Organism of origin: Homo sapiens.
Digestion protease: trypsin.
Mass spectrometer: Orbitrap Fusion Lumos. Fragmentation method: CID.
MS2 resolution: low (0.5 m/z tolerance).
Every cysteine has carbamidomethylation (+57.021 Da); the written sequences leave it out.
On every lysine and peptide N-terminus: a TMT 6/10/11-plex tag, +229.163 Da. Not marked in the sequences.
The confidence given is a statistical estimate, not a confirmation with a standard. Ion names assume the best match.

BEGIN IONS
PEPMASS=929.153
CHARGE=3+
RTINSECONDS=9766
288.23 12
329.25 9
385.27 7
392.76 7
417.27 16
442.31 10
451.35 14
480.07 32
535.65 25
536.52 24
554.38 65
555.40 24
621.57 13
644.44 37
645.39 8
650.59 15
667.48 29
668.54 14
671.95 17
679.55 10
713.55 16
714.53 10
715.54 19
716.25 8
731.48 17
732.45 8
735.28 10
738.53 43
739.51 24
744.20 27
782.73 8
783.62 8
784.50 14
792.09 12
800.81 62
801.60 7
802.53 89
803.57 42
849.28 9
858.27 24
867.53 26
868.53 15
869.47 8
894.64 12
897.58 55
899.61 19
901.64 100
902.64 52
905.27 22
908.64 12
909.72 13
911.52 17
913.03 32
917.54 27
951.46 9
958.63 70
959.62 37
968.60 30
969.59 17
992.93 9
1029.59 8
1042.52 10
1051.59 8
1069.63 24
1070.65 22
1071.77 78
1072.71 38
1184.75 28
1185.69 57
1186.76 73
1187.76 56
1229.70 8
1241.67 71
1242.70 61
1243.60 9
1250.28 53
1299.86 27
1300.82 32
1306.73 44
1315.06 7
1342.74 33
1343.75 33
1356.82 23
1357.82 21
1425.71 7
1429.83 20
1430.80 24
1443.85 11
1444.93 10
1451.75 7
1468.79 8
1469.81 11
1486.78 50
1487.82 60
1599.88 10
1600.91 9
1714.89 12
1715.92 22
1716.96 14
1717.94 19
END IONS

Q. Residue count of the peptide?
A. Length: 25 residues.

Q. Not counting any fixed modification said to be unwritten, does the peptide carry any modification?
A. No, there is none to report.

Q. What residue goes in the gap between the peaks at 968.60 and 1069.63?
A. Peak-to-peak difference 101.03; matches threonine (T), residue mass 101.05.

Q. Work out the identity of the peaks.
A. y2 +LR = 288.23; y3 +E = 417.27; y4 +H = 554.38; y5 +L = 667.48; y6 +A = 738.53; y7 +E = 867.53; y8 +T = 968.60; y9 +T = 1069.63; y10 +D = 1184.75; y11 +G = 1241.67; y11++ = 621.57; y12 +T = 1342.74; y12++ = 671.95; y13 +S = 1429.83; y13++ = 715.54; y14 +G = 1486.78; y14++ = 744.20; y15 +L = 1599.88; y15++ = 800.81; y16 +D = 1714.89; y16++ = 858.27; y19++ +VGI = 992.93; b1 +V = 329.25; b2 +L = 442.31; b4 +SD = 644.44; b5 +S = 731.48; b6 +A = 802.53; b7 +V = 901.64; b8 +G = 958.63; b10 +ID = 1186.76; b11 +L = 1299.86; b12 +G = 1356.82; b13 +S = 1443.85; b17++ = 909.72; y14-H2O = 1468.79; y14-NH3 = 1469.81; b6-H2O = 784.50; b13-H2O = 1425.71; b13-H2O++ or b5-H2O = 713.55; y21++ or b9 = 1071.77; y4 isotope = 555.40; b4 isotope = 645.39; y5 isotope = 668.54; b5 isotope = 732.45; y6 isotope = 739.51; b6 isotope = 803.57; y7 isotope = 868.53; b7 isotope = 902.64; b8 isotope = 959.62; y8 isotope = 969.59; b10 isotope = 1187.76; y11 isotope = 1242.70; y12 isotope = 1343.75; b12 isotope = 1357.82; b13 isotope = 1444.93; y15 isotope = 1600.91

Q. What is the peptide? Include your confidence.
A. VLSDSAVGIDLGSTGDTTEALHELR
Estimated confidence: confident, 99%

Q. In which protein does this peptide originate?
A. Coiled-coil domain-containing protein R3HCC1L (R3HCC1L, Q7Z5L2), residues 499 to 523.

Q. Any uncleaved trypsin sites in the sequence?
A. It has none.

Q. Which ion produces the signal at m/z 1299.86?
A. Peak at m/z 1299.86, assigned b11: the first 11 residues (VLSDSAVGIDL), charge 1+.

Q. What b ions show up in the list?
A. b1, b2, b4, b5, b6, b7, b8, b10, b11, b12, b13 and b17.